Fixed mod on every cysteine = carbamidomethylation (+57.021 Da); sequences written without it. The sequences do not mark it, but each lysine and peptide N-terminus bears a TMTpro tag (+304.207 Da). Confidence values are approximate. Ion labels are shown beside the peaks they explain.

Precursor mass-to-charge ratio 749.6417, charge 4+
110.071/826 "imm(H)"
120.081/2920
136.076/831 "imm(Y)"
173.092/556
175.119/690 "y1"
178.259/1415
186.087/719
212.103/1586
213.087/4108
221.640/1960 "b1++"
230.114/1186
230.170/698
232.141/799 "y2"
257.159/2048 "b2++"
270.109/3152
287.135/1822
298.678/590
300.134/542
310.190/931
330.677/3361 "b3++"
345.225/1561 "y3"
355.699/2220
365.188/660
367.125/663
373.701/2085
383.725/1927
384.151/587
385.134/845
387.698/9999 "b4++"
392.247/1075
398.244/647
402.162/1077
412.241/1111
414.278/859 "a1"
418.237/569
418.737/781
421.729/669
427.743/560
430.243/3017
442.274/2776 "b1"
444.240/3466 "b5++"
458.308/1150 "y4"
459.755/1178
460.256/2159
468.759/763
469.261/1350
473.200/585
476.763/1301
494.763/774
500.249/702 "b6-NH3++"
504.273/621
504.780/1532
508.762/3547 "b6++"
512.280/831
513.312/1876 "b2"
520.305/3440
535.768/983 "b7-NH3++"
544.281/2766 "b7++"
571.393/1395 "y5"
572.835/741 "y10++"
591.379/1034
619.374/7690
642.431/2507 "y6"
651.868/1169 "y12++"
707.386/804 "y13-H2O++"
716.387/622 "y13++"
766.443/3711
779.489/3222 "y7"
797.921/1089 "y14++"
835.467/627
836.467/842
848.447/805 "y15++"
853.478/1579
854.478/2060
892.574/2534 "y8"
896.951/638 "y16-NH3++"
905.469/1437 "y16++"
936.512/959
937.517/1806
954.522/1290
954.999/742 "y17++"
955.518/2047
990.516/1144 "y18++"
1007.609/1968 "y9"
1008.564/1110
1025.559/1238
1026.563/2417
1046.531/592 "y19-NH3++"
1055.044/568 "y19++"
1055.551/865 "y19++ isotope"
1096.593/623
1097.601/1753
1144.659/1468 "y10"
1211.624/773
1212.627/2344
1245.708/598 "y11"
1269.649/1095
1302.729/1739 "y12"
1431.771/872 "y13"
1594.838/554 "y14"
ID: HAM(+15.99)NLEAVNTYEGTHDIHALILGR 99%
Mods: oxidation on M3 | Elemental formula: C124[13C]7H208N36[15N]2O40S | Calculated monoisotopic mass: 2994.5306 Da | Mass error: +2.4 ppm | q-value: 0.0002 | Source protein: Glutaryl-CoA dehydrogenase, mitochondrial (Gcdh, Q60759) | Location: 403-426 | Species: Mus musculus

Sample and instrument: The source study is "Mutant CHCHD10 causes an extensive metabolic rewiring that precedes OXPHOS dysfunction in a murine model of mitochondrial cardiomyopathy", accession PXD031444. Organism(s): Mus musculus. Recorded for this sample: material: heart. Protease: trypsin. Setup: Orbitrap Fusion Lumos, HCD.